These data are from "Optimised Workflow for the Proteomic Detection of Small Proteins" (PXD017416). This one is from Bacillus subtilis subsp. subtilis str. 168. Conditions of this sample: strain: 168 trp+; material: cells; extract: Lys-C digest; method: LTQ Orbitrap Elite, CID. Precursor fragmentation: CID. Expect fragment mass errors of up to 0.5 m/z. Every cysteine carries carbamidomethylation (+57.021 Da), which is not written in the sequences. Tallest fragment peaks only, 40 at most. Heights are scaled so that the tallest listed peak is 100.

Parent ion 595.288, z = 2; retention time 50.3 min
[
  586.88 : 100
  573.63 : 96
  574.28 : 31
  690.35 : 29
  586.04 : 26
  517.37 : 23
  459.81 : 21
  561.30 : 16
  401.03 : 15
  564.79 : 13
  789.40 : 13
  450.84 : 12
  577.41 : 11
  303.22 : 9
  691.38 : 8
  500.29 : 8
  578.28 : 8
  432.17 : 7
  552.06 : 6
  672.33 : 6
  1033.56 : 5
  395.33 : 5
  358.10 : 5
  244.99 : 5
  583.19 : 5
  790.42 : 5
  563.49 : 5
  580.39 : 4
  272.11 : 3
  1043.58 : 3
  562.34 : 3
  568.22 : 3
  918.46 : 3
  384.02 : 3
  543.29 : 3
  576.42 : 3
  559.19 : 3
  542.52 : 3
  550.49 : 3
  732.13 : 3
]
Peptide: [Carbamyl]-LDEVEEERK
Probability correct: 90%
Could also be: none close
Chemical formula: C48H80N14O21
Monoisotopic mass: 1188.5622 Da
Explained intensity: 42%
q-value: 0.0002
Protein: Adenylosuccinate synthetase (purA, P29726)
Protein positions: 112-120
Organism: Bacillus subtilis
Order not shown by the fragments: none
Annotation: 272.11 is b2; 303.22 is y2; 395.33 is y6^2; 401.03 is b3; 432.17 is y3; 450.84 is y7-18^2; 459.81 is y7^2; 500.29 is b4; 517.37 is y8^2; 543.29 is y4-18; 561.30 is y4; 562.34 is y4 iso1; 586.04 is precursor-18^2; 672.33 is y5-18; 690.35 is y5; 691.38 is y5 iso1; 789.40 is y6; 790.42 is y6 iso1; 918.46 is y7; 1033.56 is y8; 1043.58 is b8